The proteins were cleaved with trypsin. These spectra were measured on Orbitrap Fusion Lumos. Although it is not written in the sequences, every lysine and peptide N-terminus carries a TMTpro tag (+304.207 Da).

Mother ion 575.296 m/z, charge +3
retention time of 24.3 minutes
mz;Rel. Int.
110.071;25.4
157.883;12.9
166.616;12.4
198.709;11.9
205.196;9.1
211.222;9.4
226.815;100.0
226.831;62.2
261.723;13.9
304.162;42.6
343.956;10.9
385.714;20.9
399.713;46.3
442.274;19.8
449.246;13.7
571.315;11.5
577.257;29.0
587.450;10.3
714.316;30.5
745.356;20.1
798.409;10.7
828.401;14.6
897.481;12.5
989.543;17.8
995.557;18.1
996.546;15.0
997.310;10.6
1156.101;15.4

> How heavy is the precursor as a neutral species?
1722.866 Da. Working: subtract the proton mass 1.00728 from the m/z, then multiply by 3.

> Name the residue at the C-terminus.
Arginine, R.

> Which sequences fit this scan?
- HNGGQVIHSADER: 99%

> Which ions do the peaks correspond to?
{"y2": 304.162, "y5": 577.257, "y6": 714.316, "b1": 442.274, "b5": 798.409, "b5^2": 399.713, "b6": 897.481, "b6^2": 449.246, "H immonium": 110.071}

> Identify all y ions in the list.
y2, y5 and y6.

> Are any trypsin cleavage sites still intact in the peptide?
None present.

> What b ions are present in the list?
b1, b5 and b6.

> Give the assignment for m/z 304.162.
m/z 304.162 is labelled y2, which refers to the last 2 residues (ER), charge 1+.